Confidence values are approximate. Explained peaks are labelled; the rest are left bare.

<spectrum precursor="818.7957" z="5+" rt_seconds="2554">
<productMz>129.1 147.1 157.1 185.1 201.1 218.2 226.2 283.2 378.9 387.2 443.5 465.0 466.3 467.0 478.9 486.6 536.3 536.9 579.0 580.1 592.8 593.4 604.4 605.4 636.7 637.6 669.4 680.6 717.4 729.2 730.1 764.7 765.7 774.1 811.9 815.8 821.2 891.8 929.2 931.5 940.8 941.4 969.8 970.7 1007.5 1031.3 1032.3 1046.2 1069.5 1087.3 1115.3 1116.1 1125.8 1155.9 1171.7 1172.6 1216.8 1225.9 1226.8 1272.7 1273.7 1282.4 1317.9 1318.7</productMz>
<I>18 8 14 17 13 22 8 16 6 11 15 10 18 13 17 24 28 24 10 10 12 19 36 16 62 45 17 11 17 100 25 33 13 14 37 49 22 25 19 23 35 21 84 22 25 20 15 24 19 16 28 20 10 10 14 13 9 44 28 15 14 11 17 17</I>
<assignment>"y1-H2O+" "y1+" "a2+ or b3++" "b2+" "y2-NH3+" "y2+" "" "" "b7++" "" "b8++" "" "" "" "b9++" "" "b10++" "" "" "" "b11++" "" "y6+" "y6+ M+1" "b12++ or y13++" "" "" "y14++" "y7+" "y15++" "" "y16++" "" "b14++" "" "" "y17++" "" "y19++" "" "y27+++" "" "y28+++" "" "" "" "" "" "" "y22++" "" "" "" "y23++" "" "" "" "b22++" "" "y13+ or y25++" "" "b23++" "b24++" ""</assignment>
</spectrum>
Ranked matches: {"SPKDKEAEADLSFQSFHSTQTDLAPSPGKASDIPSSDAK": "99%"}
Elemental formula: C175H273N47O66 | Monoisotopic mass: 4088.9451 Da | Share of listed intensity explained: 51% | Bonds covered: 19 of 38 | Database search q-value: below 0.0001 | Source protein: Ankycorbin (Rai14, Q9EP71) | Position in protein: 374-412 | Protein's organism: Mus musculus | Measured neutral mass: 4088.942 Da | Order not shown by the fragments: S1-P2, K3-A7, F13-Q14, S15-F16, S18-Q20, T21-D22, S26-D32, P34-D37

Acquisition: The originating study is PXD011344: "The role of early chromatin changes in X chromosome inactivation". Species of origin: Mus musculus. Experimental condition: strain: TX1072 female embryonic stem cell line or derived clone; material: embryonic stem cell nuclear extract; extract: anti-FLAG immunoprecipitation, on-bead digest. Peptides were generated by digestion with trypsin. Instrument: Orbitrap Fusion; fragmentation: HCD. The fragment scans are low resolution (about ±0.5 m/z).